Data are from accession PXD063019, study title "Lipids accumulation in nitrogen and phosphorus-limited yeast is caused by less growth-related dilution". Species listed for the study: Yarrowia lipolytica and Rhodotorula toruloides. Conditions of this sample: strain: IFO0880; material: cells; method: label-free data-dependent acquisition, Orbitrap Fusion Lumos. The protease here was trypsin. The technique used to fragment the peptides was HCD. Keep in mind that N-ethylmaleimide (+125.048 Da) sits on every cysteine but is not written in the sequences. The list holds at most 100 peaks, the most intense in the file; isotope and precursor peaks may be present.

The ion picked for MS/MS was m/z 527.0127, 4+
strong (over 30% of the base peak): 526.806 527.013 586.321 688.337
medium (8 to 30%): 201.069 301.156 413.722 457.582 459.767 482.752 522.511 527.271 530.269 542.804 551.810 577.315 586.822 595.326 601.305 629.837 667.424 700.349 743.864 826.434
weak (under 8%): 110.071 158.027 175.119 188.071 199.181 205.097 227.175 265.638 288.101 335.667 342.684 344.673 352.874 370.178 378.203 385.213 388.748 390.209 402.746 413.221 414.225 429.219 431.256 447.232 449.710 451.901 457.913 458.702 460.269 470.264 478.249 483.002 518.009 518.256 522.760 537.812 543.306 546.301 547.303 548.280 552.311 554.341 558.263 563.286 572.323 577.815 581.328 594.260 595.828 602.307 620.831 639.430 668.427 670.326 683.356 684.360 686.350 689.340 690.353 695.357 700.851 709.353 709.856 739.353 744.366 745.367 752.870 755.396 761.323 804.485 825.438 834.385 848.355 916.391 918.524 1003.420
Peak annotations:
175.119 → y1 +R
390.209 → y3 +TN
447.232 → y4 +G
530.269 → y5 +T[Dehydrated]
265.638 → y5++
601.305 → y6 +A
301.156 → y6++
688.337 → y7 +S
344.673 → y7++
916.391 → y8 +C
458.702 → y8++
1003.420 → y9 +S
594.260 → y11++ +PS
554.341 → b5
667.424 → b6 +L
804.485 → b7 +H
402.746 → b7++
431.256 → b8++ +G
918.524 → b9 +G
459.767 → b9++
551.810 → b11++ +PS
595.326 → b12++ +S
709.353 → b13++ +C
752.870 → b14++ +S
429.219 → y4-H2O
670.326 → y7-H2O
335.667 → y7-H2O++
542.804 → b11-H2O++
586.321 → b12-H2O++
700.349 → b13-H2O++
743.864 → b14-H2O++
639.430 → a6
522.511 → p-H2O++++
522.760 → p-NH3++++
527.013 → p++++
110.071 → immonium H
460.269 → b9++ isotope
543.306 → b11-H2O++ isotope
552.311 → b11++ isotope
586.822 → b12-H2O++ isotope
595.828 → b12++ isotope
602.307 → y6 isotope
668.427 → b6 isotope
689.340 → y7 isotope
700.851 → b13-H2O++ isotope
709.856 → b13++ isotope
744.366 → b14-H2O++ isotope
Assignment: RVLGQLHGGPSSCSAT[Dehydrated]GTNR
Estimated probability: 90%
Modified residues: dehydration on T16
Formula: C86H141N31O29S
Monoisotopic mass: 2104.0232 Da
Error: -0.7 ppm
Explained intensity: 56%
Cleavages seen: 13 of 19
Protein: Protease 1 (P15636)
Protein positions: 409-428
Species: Achromobacter lyticus
Residues the ladder does not order: R1-Q5, P10-S11, T18-N19